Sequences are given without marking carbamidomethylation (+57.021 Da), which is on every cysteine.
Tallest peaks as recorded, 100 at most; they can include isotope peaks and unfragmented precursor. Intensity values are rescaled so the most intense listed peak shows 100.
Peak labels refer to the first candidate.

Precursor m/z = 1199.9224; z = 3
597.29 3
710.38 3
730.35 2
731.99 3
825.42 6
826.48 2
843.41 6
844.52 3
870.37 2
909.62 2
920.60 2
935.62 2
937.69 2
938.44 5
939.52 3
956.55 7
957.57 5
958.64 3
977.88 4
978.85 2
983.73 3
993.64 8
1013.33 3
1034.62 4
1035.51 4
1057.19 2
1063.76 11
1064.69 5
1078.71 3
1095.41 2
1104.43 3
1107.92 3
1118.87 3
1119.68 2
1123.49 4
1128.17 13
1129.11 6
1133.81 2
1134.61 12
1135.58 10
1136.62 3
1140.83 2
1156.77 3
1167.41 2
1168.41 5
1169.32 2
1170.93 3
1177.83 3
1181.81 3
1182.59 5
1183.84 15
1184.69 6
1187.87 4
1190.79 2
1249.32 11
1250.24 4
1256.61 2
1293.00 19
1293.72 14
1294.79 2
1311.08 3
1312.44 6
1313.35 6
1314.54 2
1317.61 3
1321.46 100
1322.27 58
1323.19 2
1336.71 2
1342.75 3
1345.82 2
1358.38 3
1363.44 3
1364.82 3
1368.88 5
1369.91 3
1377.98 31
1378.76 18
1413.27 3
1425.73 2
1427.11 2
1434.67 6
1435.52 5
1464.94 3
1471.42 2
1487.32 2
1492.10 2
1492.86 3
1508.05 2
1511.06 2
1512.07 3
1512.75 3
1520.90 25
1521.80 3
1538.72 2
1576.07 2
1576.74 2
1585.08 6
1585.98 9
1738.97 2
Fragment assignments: 1134.61 y10 | 1738.97 y15 | 1035.51 y18++ +DTD | 1063.76 y19++ +G | 1249.32 y22++ +LEE | 1293.00 y23++ +S | 1321.46 y24++ +G | 1377.98 y25++ +I | 1520.90 y28++ +GDL | 730.35 b7 | 843.41 b8 +L | 956.55 b9 +I | 1342.75 b13 | 597.29 b6-H2O | 825.42 b8-H2O | 826.48 b8-H2O 13C | 844.52 b8 13C | 957.57 b9 13C | 1135.58 y10 13C
Proposed peptides: {"IDSLEGDLIGSLEEGDTDLYVTKPENVSMTTQK": 0.70, "IDSLEGDLIGSIEEGDTDLYVTKPENVSMTTQK": 0.30}

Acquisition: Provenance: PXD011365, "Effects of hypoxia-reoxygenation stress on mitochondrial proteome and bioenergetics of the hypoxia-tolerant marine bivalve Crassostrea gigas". The biological material was derived from Magallana gigas. Sample conditions: material: gill mitochondria; extract: phosphoprotein-enriched mitochondrial proteins. The protease used was trypsin. Fragment masses are of low resolution, good to about 0.5 m/z.